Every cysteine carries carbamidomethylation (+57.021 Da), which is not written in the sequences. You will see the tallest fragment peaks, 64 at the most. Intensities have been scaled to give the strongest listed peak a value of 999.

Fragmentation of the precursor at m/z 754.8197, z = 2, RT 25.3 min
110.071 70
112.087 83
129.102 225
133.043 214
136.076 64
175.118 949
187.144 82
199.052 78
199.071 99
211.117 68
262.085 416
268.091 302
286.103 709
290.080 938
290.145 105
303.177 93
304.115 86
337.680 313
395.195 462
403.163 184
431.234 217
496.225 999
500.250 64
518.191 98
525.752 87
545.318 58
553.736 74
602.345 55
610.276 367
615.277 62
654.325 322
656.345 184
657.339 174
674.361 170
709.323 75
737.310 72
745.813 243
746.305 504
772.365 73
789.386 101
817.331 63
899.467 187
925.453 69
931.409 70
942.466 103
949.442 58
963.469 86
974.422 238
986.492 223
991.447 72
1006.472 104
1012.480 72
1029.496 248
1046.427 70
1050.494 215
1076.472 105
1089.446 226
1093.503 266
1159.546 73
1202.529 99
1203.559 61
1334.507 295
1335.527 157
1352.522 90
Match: CELDSDDEVRDR - 0.99
Monoisotopic mass: 1507.6209 Da
Precursor error: +2.6 ppm
Share of listed intensity explained: 57%
Backbone bonds with an ion: 8 of 11
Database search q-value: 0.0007
Protein's organism: Dreissena polymorpha
Precursor neutral mass: 1507.625 Da
Residues the ladder does not order: C1-E2, S5-D6, V9-R10
Interpreted peaks: 112.087 (imm R-NH3) | 133.043 (a1+) | 175.118 (y1+) | 262.085 (a2+) | 290.080 (b2+) | 290.145 (y2+) | 395.195 (y6++) | 403.163 (b3+) | 496.225 (y8++) | 518.191 (b4+) | 545.318 (y4+) | 553.736 (y9++) | 610.276 (y10++) | 656.345 (y5-H2O+) | 657.339 (y5-NH3+) | 674.361 (y5+) | 745.813 (precursor-H2O++) | 746.305 (precursor-NH3++) | 772.365 (y6-NH3+) | 789.386 (y6+) | 974.422 (y8-NH3+) | 991.447 (y8+) | 1089.446 (y9-NH3+) | 1202.529 (y10-NH3+) | 1334.507 (b11+)

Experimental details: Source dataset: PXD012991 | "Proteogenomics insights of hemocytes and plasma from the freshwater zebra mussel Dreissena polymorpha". The sample originates from Dreissena polymorpha. Enzyme used for proteolysis: trypsin. Source instrument: Q Exactive.